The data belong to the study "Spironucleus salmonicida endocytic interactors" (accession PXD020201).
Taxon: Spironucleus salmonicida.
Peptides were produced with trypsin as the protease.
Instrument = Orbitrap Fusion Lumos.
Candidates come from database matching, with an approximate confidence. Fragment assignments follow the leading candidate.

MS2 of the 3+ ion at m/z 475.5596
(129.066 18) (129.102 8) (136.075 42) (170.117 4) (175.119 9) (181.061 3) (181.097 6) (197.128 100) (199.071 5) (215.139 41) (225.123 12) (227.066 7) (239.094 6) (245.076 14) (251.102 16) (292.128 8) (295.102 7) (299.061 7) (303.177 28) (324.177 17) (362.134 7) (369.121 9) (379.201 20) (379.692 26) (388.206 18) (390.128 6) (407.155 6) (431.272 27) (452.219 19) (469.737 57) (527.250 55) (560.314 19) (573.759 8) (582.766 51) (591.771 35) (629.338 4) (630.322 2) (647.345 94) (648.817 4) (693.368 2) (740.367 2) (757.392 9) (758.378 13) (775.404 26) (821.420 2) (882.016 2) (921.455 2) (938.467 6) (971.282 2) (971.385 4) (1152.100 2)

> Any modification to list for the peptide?
No, nothing to report.

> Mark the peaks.
internal GA at 129.066, imm. Y at 136.075, y1 at 175.119, a2 at 215.139, b2-H2O at 225.123, internal ED-H2O at 227.066, internal ED at 245.076, internal YQ at 292.128, y3 at 303.177, y6(2+) at 324.177, y7-H2O(2+) at 379.201, y7-NH3(2+) at 379.692, y7(2+) at 388.206, internal DYQ at 407.155, y4 at 431.272, y8(2+) at 469.737, y9(2+) at 527.250, y5 at 560.314, y10-H2O(2+) at 582.766, y10(2+) at 591.771, y6-H2O at 629.338, y6-NH3 at 630.322, y6 at 647.345, y7-H2O at 757.392, y7-NH3 at 758.378, y7 at 775.404, y8 at 938.467

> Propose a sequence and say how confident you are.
{"EIEDYQSEKGAR": 0.99}

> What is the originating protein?
26S proteasome non-ATPase regulatory subunit 2 (SS50377_22796, A0A9P8LJM2), residues 904 to 915 (shared; other genes: 1).

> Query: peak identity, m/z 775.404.
m/z 775.404 represents y7, namely the last 7 residues (QSEKGAR), charge 1+.

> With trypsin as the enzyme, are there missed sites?
Yes, 1; the enzyme did not cut after K9.